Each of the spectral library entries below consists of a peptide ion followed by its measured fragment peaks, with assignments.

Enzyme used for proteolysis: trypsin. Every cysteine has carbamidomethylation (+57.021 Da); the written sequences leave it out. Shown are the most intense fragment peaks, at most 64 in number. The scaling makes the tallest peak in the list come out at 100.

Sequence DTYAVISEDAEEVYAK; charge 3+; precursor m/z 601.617
84.047 34 immonium E-H2O
84.082 40 immonium K-NH3
86.100 58
87.055 23
102.053 21 immonium E
103.054 16
110.071 34
112.082 19
120.081 37
120.087 21
126.058 16
129.102 48 y1-H2O
136.074 100 immonium Y
144.071 17
171.075 21
171.115 21
181.108 16
183.109 15
187.060 15
189.086 39 a2
199.074 21 b2-H2O
201.125 29 y2-NH3
207.116 18
209.089 16
215.118 24
217.078 40 b2
217.132 18
218.150 26 y2
228.134 24
235.113 45
236.103 16
238.123 16
241.084 15
251.144 16
254.116 16
259.095 23
267.113 35
286.152 15
288.104 15
298.148 17
302.083 21
316.109 21
330.125 21
334.175 16 YAV internal
336.133 15
340.147 16
341.168 15
358.146 16
362.135 66 b3-H2O
380.146 36 b3
381.218 37 y3
417.197 16
426.194 19
445.159 20 EDAE internal
451.182 44 b4
472.190 18
480.293 15 y4
485.269 16
550.251 16 b5
609.338 18 y5
663.349 16 b6
708.341 21
855.405 19
924.459 16 y8
Assignment confidence: firm

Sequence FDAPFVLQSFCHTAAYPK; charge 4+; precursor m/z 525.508
147.047 9
147.113 37 y1
169.098 11
173.093 6
177.113 17
185.165 7
192.752 8
193.316 5
197.126 5
201.124 6
207.113 24
217.134 49
219.149 7
226.155 12 y2-H2O
229.851 7
234.145 12
242.149 11
244.166 100 y2
245.128 34
250.883 7
263.103 14 b2
268.134 6
292.790 6
312.119 8
316.167 9 APF internal
316.203 8
334.142 10 b3
344.196 8 PFV internal
431.193 10 b4
451.711 7
549.307 8 y5
578.260 14 b5
590.313 16
646.790 11 y11-NH3(2+)
650.352 14 y6
737.383 28
787.408 11 y7
936.689 9
1186.853 9
Assignment confidence: firm

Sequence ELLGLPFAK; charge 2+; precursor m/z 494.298
70.065 11 immonium P
72.081 19
74.060 1
84.044 8 immonium E-H2O
84.081 7 immonium K-NH3
86.096 100 immonium L/I
87.044 1
87.055 3
89.060 2
92.432 1
102.055 5 a1
104.053 6
110.071 1
120.081 8 immonium F
129.066 1
129.102 11 y1-H2O
130.086 4 y1-NH3
133.086 1
135.439 1
136.075 2
143.118 1 LG-CO internal
147.113 5 y1
171.113 2 LG internal
183.113 1
197.128 10
201.123 1 y2-NH3
213.873 1
215.139 34 a2
217.134 9 PF-CO internal
218.150 10 y2
225.123 6 b2-H2O
243.134 9 b2
245.129 10 PF internal
251.150 1
262.154 1
268.166 2 GLP internal
316.164 8 PFA internal
338.205 7 b3-H2O
365.216 2 y3
373.189 1
395.229 5 b4-H2O
415.236 1 GLPF internal
462.271 34 y4
486.275 2
575.352 4 y5
579.438 1
632.376 19 y6
666.350 1
745.461 9 y7
794.880 1
Assignment confidence: firm